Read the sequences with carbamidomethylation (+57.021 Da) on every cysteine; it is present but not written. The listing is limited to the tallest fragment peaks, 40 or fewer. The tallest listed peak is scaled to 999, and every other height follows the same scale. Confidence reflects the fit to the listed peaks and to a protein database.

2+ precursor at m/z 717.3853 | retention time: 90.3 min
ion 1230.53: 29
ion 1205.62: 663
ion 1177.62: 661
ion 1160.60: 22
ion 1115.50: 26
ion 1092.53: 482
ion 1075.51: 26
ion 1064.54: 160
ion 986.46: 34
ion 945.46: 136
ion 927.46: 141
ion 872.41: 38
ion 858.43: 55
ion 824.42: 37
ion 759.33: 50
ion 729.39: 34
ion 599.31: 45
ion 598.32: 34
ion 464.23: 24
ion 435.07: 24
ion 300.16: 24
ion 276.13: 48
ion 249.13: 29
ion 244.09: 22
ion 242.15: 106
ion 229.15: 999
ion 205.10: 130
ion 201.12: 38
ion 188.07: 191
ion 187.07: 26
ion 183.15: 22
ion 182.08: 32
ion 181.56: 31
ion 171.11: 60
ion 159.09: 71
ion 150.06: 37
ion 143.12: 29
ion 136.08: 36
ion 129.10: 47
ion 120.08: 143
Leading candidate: RLQTTEESFIPL
Estimated confidence: good, 90%
Matched intensity: 75%
Species: Homo sapiens
Neutral mass: 1432.756 Da
Assignments:
* 120.08 = imm. F
* 229.15 = y2
* 242.15 = int. LQ
* 464.23 = b8-H2O++
* 729.39 = b6
* 858.43 = b7
* 927.46 = b8-H2O
* 945.46 = b8
* 1064.54 = a9
* 1075.51 = b9-NH3
* 1092.53 = b9
* 1177.62 = a10
* 1205.62 = b10

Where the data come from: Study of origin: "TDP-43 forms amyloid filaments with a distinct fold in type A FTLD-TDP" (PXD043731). The sample derives from Homo sapiens. Sarkosyl-insoluble, pronase-treated TDP-43 filaments dissolved in HFIP, reduced, alkylated, chymotrypsin-digested, STAGE-tip fractionated; nanoLC C18 (HSS T3) on Orbitrap Eclipse, DDA HCD MS2. Peptides were generated by digestion with chymotrypsin. Data were collected with HCD fragmentation on Orbitrap Eclipse.